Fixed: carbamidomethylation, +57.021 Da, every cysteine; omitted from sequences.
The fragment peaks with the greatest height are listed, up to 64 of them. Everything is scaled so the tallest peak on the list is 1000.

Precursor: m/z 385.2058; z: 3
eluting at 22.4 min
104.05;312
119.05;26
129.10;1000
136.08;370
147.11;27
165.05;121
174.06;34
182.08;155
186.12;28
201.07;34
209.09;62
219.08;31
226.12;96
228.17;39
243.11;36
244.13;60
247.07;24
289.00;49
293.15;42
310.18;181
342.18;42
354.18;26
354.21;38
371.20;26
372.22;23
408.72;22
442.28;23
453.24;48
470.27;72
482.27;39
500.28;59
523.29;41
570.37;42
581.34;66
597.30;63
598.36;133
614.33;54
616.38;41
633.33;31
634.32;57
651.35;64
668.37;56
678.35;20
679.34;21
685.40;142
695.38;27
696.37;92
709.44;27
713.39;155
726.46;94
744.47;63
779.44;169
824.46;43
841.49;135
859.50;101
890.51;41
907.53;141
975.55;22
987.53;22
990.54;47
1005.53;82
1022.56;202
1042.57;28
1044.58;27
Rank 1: MDKKQNVKY [0.99]
Bond coverage: 7 of 8; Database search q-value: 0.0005; From protein: F-box only protein 42 (FBXO42, Q6P3S6); Location: 695-703; Measured neutral mass: 1152.596 Da
Identified fragments:
104.05;312 = Imm-M
119.05;26 = ?
129.10;1000 = ?
136.08;370 = Imm-Y
147.11;27 = ?
165.05;121 = ?
174.06;34 = ?
182.08;155 = y1
186.12;28 = ?
201.07;34 = ?
209.09;62 = ?
219.08;31 = a2
226.12;96 = ?
228.17;39 = ?
243.11;36 = ?
244.13;60 = ?
247.07;24 = b2
289.00;49 = ?
293.15;42 = y2-NH3
310.18;181 = y2
342.18;42 = internal QNV
354.18;26 = ?
354.21;38 = ?
371.20;26 = internal KQN
372.22;23 = internal DKK
408.72;22 = ?
442.28;23 = ?
453.24;48 = ?
470.27;72 = internal KQNV
482.27;39 = ?
500.28;59 = internal DKKQ
523.29;41 = y4
570.37;42 = ?
581.34;66 = ?
597.30;63 = ?
598.36;133 = ?
614.33;54 = ?
616.38;41 = ?
633.33;31 = ?
634.32;57 = y5-NH3
651.35;64 = y5
668.37;56 = ?
678.35;20 = ?
679.34;21 = ?
685.40;142 = ?
695.38;27 = ?
696.37;92 = ?
709.44;27 = ?
713.39;155 = ?
726.46;94 = ?
744.47;63 = ?
779.44;169 = y6
824.46;43 = ?
841.49;135 = ?
859.50;101 = ?
890.51;41 = y7-NH3
907.53;141 = y7
975.55;22 = ?
987.53;22 = ?
990.54;47 = ?
1005.53;82 = y8-NH3
1022.56;202 = y8
1042.57;28 = ?
1044.58;27 = ?

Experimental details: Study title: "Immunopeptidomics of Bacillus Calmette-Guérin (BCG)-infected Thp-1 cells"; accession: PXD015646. Experimental condition: organism: Homo sapiens infected with Mycobacterium bovis BCG; strain: THP-1; material: macrophage-like cells (PMA-differentiated); treatment: infection with BCG-GFP; extract: HLA class I-bound peptides (W6/32 immunoprecipitation); fraction: pooled even HPLC fractions. No protease was used to prepare these peptides. Recorded on Orbitrap Fusion Lumos.